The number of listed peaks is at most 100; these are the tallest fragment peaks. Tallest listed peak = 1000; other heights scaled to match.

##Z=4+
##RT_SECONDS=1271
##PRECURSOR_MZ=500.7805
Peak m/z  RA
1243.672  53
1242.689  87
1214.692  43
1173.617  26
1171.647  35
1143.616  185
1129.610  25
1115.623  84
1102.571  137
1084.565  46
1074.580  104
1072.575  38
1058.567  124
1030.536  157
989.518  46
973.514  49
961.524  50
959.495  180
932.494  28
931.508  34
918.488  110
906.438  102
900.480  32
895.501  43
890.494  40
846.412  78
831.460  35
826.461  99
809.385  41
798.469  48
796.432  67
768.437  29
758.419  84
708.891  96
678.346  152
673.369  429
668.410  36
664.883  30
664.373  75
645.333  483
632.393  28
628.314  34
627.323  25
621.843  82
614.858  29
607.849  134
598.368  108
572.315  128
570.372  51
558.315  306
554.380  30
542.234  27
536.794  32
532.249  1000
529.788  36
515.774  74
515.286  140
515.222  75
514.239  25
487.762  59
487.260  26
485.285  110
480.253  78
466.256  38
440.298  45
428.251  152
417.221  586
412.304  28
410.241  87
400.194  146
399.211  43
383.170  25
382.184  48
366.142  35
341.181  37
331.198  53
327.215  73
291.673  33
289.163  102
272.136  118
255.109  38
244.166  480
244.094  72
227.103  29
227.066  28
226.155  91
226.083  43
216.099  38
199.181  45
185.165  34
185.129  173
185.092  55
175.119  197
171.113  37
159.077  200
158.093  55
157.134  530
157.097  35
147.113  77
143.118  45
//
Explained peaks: 175.119 [y1] | 289.163 [y2] | 417.221 [y3] | 532.249 [y4] | 645.333 [y5] | 758.419 [y6] | 185.129 [b2] | 632.393 [b5] | 973.514 [b8] | 487.260 [b8²⁺] | 1030.536 [b9] | 515.774 [b9²⁺] | 1143.616 [b10] | 572.315 [b10²⁺] | 1242.689 [b11] | 621.843 [b11²⁺] | 158.093 [y1-NH3] | 272.136 [y2-NH3] | 399.211 [y3-H2O] | 400.194 [y3-NH3] | 514.239 [y4-H2O] | 515.222 [y4-NH3] | 627.323 [y5-H2O] | 157.134 [a2] | 1115.623 [a10] | 1214.692 [a11] | 143.118 [int GI-CO] | 171.113 [int GI] | 216.099 [int DQ-CO] | 227.103 [int PE] | 244.094 [int DQ]
Leading candidate: AIYKRPEDGIVLIDQNR 0.99
Modifications: none
Precursor error: +3.9 ppm
Matched intensity: 47%
Backbone bonds with an ion: 11 of 16
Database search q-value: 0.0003
Precursor neutral mass: 1999.093 Da

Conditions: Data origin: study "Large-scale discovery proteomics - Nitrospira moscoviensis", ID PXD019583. Sample organism: Nitrospira moscoviensis. Conditions of this sample: strain: M-1; genome: NZ_CP011801.1; material: cells; medium: NOB mineral salts medium with nitrite; setting: membrane bioreactor, steady state; extract: membrane protein fraction (DDM solubilised). Digested with trypsin. MS instrument: Q Exactive.